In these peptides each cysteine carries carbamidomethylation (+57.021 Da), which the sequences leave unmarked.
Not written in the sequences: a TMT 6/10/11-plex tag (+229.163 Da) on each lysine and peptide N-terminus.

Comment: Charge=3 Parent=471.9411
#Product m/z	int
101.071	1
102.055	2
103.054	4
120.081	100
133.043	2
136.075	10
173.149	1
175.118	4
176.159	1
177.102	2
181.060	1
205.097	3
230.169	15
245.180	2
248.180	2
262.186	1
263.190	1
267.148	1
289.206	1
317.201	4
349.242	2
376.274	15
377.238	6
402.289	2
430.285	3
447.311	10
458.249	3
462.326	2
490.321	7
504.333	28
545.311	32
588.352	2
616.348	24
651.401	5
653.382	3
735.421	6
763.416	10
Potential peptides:
* SIDAFFGAK | high, 99%
Modifications: only the fixed ones
Calculated monoisotopic mass: 1412.8069 Da
Precursor error: -3.9 ppm
Intensity explained: 82%
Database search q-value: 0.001
Protein match: Ribonuclease H2 subunit B (Rnaseh2b, Q80ZV0)
Location: 293-301
Taxon: Mus musculus
Observed mass: 1412.801 Da
Labelled peaks: 376.274 [y1]; 447.311 [y2]; 504.333 [y3]; 651.401 [y4]; 317.201 [b1]; 430.285 [b2]; 545.311 [b3]; 616.348 [b4]; 763.416 [b5]; 289.206 [a1]; 402.289 [a2]; 588.352 [a4]; 735.421 [a5]; 177.102 [int. FG-CO]; 205.097 [int. FG]; 120.081 [immonium F]; 230.169 [intact tag]

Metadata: Organism(s): Mus musculus. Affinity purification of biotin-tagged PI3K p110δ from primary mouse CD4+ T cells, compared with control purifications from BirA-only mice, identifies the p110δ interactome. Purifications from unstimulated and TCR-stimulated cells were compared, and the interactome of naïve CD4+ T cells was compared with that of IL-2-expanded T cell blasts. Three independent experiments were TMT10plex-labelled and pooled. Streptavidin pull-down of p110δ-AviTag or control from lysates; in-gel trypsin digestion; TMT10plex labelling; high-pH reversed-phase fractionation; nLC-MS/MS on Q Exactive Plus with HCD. Experimental condition: material: CD4+ T cell blasts; extract: streptavidin affinity purification; mixed: p110δ-AviTag vs control pull-down, unstimulated vs TCR-stimulated. Protease: trypsin. Recorded with HCD fragmentation (instrument: Q Exactive Plus).